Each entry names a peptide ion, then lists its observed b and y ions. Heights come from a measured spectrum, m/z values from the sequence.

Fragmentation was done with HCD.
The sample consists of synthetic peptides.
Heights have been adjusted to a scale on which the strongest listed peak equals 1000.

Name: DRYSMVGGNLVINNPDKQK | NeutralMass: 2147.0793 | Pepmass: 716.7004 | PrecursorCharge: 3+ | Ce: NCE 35
147.11[260] "y1"
272.14[70] "b2"
275.17[170] "y2"
308.18[50] "y5^2+"
365.20[20] "y6^2+"
376.67[20] "b6^2+"
403.27[360] "y3"
405.18[80] "b7^2+"
422.22[60] "y7^2+"
433.69[40] "b8^2+"
435.20[20] "b3"
478.76[110] "y8^2+"
490.72[150] "b9^2+"
518.29[70] "y4"
522.23[80] "b4"
528.30[40] "y9^2+"
547.26[360] "b10^2+"
584.84[30] "y10^2+"
596.79[30] "b11^2+"
615.35[740] "y5"
653.27[340] "b5"
698.88[20] "y13^2+"
729.39[230] "y6"
752.34[440] "b6"
809.36[170] "b7"
815.90[20] "b15^2+"
843.43[450] "y7"
866.38[340] "b8"
956.52[480] "y8"
980.43[1000] "b9"
1055.58[180] "y9"
1093.51[340] "b10"
1192.58[140] "b11"

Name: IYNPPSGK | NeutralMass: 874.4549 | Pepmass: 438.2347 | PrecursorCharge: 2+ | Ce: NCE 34
147.11[40] "y1"
204.13[30] "y2"
243.14[30] "y5^2+"
277.15[120] "b2"
291.17[40] "y3"
388.22[250] "y4"
391.20[10] "b3"
485.27[1000] "y5"
599.31[290] "y6"
762.38[110] "y7"

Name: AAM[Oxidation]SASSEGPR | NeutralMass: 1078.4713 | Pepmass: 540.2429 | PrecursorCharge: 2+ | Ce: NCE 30
143.08[160] "b2"
175.12[120] "y1"
272.17[50] "y2"
290.12[190] "b3"
329.19[210] "y3"
377.15[80] "b4"
448.19[50] "b5"
458.24[80] "y4"
469.21[300] "y9^2+"
504.72[60] "y10^2+"
535.22[20] "b6"
545.27[240] "y5"
632.30[800] "y6"
703.34[430] "y7"
790.37[1000] "y8"
905.37[20] "b10"
937.40[150] "y9"